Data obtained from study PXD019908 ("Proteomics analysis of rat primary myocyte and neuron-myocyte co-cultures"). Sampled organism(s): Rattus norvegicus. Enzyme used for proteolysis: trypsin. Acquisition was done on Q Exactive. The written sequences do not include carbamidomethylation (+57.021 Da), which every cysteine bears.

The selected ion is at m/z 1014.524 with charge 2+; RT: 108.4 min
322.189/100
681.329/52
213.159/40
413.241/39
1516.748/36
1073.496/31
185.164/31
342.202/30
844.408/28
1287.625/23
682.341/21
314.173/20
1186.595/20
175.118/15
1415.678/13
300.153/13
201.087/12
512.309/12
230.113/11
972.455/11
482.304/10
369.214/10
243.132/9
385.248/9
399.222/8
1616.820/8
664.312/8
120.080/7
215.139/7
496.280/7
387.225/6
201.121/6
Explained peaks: 175.12 = y1 +R; 322.19 = y2 +F; 681.33 = y5 +PFD; 844.41 = y6 +Y; 972.46 = y7 +Q; 1073.50 = y8 +T; 1186.60 = y9 +L; 1287.63 = y10 +T; 1415.68 = y11 +Q; 1516.75 = y12 +T; 213.16 = b2 +VL; 342.20 = b3 +E; 413.24 = b4 +A; 512.31 = b5 +V; 664.31 = y5-NH3; 185.16 = a2; 201.09 = int EA; 201.12 = int VT; 215.14 = int TL; 230.11 = int TQ; 243.13 = int LE; 300.15 = int EAV; 120.08 = Imm-F
What it could be:
1. VLEAVTQTLTQYPFDFR 99%
Formula: C94H142N22O28 | Intensity explained: 85% | Bond coverage: 13 of 16 | Residues the ladder does not order: V1-L2, P13-D15